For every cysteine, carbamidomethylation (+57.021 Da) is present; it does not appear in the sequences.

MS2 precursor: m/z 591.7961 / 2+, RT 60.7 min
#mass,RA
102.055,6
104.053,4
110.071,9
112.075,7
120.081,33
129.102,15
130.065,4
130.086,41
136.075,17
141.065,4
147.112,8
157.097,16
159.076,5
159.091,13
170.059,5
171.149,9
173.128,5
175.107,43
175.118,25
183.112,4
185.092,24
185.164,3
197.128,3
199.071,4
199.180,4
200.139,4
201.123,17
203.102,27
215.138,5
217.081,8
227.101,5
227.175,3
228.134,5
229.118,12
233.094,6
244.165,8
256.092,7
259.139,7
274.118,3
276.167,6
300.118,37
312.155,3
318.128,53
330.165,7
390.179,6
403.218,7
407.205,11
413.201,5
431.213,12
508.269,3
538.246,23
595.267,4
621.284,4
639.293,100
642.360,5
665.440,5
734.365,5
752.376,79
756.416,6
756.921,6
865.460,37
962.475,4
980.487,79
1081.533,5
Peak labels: 104.053 imm(M); 175.107 a2; 175.118 y1; 185.092 b2-H2O; 197.128 LT-H2O internal; 199.071 TD-H2O internal; 199.180 LL-CO internal; 201.123 DL-CO internal; 203.102 b2; 215.138 LT internal; 217.081 TD internal; 227.175 LL internal; 229.118 DL internal; 233.094 TM internal; 259.139 y2-NH3; 276.167 y2; 300.118 b3-H2O; 312.155 TDL-H2O internal; 318.128 b3; 330.165 TDL internal; 390.179 y3-NH3; 403.218 a4; 407.205 y3; 413.201 b4-H2O; 431.213 b4; 538.246 y4; 621.284 y5-H2O; 639.293 y5; 734.365 y6-H2O; 752.376 y6; 865.460 y7; 962.475 y8-H2O; 980.487 y8; 1081.533 y9
Putative peptide: TTDLLTMMTR [0.99]
Molecular formula: C48H87N13O17S2 | Theoretical neutral mass: 1181.5784 Da | Mass error: -0.7 ppm | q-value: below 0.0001 | Protein: Caspase-3-like isoform X1 (LOC116303938, A0A6P8IR53) | Location: 358-367 | Measured neutral mass: 1181.578 Da | Order not shown by the fragments: none

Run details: The sample comes from Actinia fragacea. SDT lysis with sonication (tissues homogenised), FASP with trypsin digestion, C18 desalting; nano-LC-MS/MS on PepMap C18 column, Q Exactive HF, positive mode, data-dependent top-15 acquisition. Sample conditions: material: nematocysts; extract: SDT buffer protein extract, trypsin digest. Enzyme used for proteolysis: trypsin. Spectra from Q Exactive HF.